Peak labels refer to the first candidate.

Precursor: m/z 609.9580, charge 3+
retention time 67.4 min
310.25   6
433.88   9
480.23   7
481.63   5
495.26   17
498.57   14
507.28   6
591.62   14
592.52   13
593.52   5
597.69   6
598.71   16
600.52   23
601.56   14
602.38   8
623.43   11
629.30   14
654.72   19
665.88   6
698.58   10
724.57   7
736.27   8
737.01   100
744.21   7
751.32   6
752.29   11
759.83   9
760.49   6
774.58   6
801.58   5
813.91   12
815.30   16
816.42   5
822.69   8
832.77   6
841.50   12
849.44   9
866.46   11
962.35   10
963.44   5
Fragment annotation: y(2) (310.25) | y(8)^2 (433.88) | b(5)-H2O (480.23) | b(9)^2 (481.63) | y(5) (495.26) | y(9)^2 (507.28) | y(11)^2 (600.52) | y(6) (623.43) | b(6) (629.30) | y(12)^2 (665.88) | b(14)^2 (724.57) | b(7) (744.21) | y(7) (752.29) | b(15)^2 (759.83) | b(8) (815.30) | b(8) iso1 (816.42) | y(15)^2 (822.69) | b(16)^2 (841.50) | y(8) (866.46) | b(9) (962.35) | b(9) iso1 (963.44)
Peptide matches:
1. LAAEIMDAFNEQGGAYK (confident, 99%)
Modifications: none; Formula: C80H122N20O27S; Calculated monoisotopic mass: 1826.8509 Da; Precursor error: +0.7 ppm; Bond coverage: 12 of 16; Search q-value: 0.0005; Source protein: Small ribosomal subunit protein uS7 (rpsG, Q8A473); Position in protein: 122-138; Protein's organism: Bacteroides thetaiotaomicron; Precursor neutral mass: 1826.852 Da; Stretches of unproven order: L1-A2, A3-I5

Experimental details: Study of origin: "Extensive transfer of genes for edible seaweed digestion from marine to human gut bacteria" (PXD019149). The sample material stems from Bacteroides thetaiotaomicron. Sample details: strain: 3731. Enzyme: trypsin. Recorded with CID fragmentation (instrument: LTQ Orbitrap Classic). Fragment masses are of low resolution, good to about 0.5 m/z.